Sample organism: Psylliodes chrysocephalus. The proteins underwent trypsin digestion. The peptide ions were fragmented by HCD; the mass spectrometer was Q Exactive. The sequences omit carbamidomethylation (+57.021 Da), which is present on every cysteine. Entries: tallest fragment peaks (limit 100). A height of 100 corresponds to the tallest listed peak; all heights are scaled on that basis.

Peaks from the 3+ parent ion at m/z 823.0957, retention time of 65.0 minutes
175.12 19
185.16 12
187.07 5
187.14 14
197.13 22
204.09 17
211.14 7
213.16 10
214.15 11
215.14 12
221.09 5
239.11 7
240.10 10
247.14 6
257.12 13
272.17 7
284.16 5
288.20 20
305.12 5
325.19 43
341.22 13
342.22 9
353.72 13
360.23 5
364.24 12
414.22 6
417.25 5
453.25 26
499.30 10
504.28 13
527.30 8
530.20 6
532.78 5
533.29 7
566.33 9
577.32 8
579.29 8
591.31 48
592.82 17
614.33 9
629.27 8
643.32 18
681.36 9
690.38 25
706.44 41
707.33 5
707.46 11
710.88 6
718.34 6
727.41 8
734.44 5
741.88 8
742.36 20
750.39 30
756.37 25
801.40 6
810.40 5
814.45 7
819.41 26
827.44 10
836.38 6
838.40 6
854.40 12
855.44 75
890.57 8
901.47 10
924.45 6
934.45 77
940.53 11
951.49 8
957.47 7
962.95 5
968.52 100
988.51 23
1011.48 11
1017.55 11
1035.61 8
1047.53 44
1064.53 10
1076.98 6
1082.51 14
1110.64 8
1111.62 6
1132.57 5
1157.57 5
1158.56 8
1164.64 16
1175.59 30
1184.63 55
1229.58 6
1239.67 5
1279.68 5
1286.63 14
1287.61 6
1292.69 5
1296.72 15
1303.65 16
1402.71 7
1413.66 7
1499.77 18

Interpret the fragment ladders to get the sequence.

The precursor sits at m/z 823.0957 with charge 3+, so the neutral mass is 2466.265 Da.

Take water plus a proton (19.018) as the start and read the y series from the C-terminus:
y1 175.12: +156.10 = R
y2 288.20: +113.08 = L/I
y3 417.25: +129.05 = E
y4 504.28: +87.03 = S
y5 591.31: +87.03 = S
y6 690.38: +99.07 = V
y8 934.45: +244.07 = possibly D + E, or M(+15.99) + P (order not shown)
y9 1047.53: +113.08 = L/I
y10 1175.59: +128.06 = Q
y11 1303.65: +128.06 = Q
y12 1402.71: +99.06 = V
y13 1499.77: +97.06 = P
Subtract the last y ion from the whole peptide (MH+): 967.50 = a gap, not read here

Reading from the N-terminal end, the b series starts at a proton (1.007):
b(n) 364.24: +363.23 = a gap, not read here
b(n) 527.30: +163.06 = Y
b(n) 756.37: +229.07 = possibly D + N (order not shown)
b(n) 855.44: +99.07 = V
b(n) 968.52: +113.08 = L/I
b(n) 1164.64: +196.12 = possibly P + V (order not shown)
b(n) 1292.69: +128.05 = Q

Sequence with mass gaps: (363.23 Da)Y(229.07 Da)VLPVQQL(244.07 Da)VSSELR. Leu and Ile weigh the same, so both are written L.

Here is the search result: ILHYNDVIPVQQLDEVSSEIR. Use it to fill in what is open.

363.23: ILH, 363.227 by calculation
229.07: ND, 229.070 by calculation
244.07: DE, 244.070 by calculation
Peptide mass: 2466.275 Da (calculated).

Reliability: 99%
Fragment annotation: 175.12: y1, 288.20: y2, 417.25: y3, 504.28: y4, 591.31: y5, 690.38: y6, 934.45: y8, 1047.53: y9, 1175.59: y10, 1303.65: y11, 1402.71: y12, 1499.77: y13, 750.39: y13(2+), 364.24: b3, 527.30: b4, 756.37: b6, 855.44: b7, 968.52: b8, 533.29: b9(2+), 1164.64: b10, 1292.69: b11, 710.88: b12(2+), 801.40: y7-H2O, 1157.57: y10-H2O, 1158.56: y10-NH3, 579.29: y10-H2O(2+), 1286.63: y11-NH3, 643.32: y11-H2O(2+), 741.88: y13-NH3(2+), 838.40: b7-NH3, 951.49: b8-NH3, 499.30: a4, 827.44: a7, 940.53: a8, 185.16: int(VI-CO), 197.13: int(PV), 211.14: int(IP), 213.16: int(VI), 257.12: int(QQ), 325.19: int(PVQ), 453.25: int(PVQQ), 530.20: int(HYND), 566.33: int(PVQQL), 681.36: int(PVQQLD)